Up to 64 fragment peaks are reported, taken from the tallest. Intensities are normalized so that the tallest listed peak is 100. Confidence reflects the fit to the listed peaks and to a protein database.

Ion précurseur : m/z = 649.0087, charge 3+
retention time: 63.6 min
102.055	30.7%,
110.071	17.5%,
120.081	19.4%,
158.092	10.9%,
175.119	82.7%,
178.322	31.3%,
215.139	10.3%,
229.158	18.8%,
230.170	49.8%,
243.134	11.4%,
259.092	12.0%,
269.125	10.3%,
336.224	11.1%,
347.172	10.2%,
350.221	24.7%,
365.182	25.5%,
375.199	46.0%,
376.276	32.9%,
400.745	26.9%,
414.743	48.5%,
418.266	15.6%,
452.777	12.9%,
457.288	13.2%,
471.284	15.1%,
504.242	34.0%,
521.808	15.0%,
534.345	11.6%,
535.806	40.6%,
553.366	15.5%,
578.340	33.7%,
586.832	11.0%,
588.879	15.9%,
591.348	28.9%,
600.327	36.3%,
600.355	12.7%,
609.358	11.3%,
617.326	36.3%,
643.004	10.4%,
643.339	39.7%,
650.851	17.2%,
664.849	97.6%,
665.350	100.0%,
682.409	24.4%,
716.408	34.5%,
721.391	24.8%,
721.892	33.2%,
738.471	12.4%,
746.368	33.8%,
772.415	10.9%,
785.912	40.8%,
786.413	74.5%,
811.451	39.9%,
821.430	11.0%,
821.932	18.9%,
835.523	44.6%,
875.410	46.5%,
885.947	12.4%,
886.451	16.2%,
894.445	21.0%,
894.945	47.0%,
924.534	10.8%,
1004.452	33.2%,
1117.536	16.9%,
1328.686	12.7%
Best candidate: [+229.1629]-ARIEELEEEIEAER - 50%; alternatively [+229.1629]-ARIEELEEELEAER - 50%
Measured neutral mass: 1944.004 Da
Fragment assignments under the best match: 102.055 imm E | 158.092 y1-NH3+ | 175.119 y1+ | 215.139 internal IE-CO | 229.158 b2++ | 230.170 whole tag | 243.134 internal IE | 259.092 internal EE | 350.221 b4++ | 375.199 y3+ | 414.743 b5++ | 471.284 b6++ | 504.242 y4+ | 535.806 b7++ | 553.366 b3-NH3+ | 600.327 b8++ | 617.326 y5+ | 643.004 parent-H2O+++ | 664.849 b9++ | 665.350 b9++ iso1 | 682.409 b4-NH3+ | 721.391 b10++ | 721.892 b10++ iso1 | 746.368 y6+ | 785.912 b11++ | 786.413 b11++ iso1 | 811.451 b5-NH3+ | 821.430 b12++ | 821.932 b12++ iso1 | 875.410 y7+ | 885.947 b13++ | 886.451 b13++ iso1 | 924.534 b6-NH3+ | 1004.452 y8+ | 1117.536 y9+ | 1328.686 b9+

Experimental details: organism=Mus musculus. The digestion used trypsin. Measurements were performed with Orbitrap Fusion Lumos as the instrument.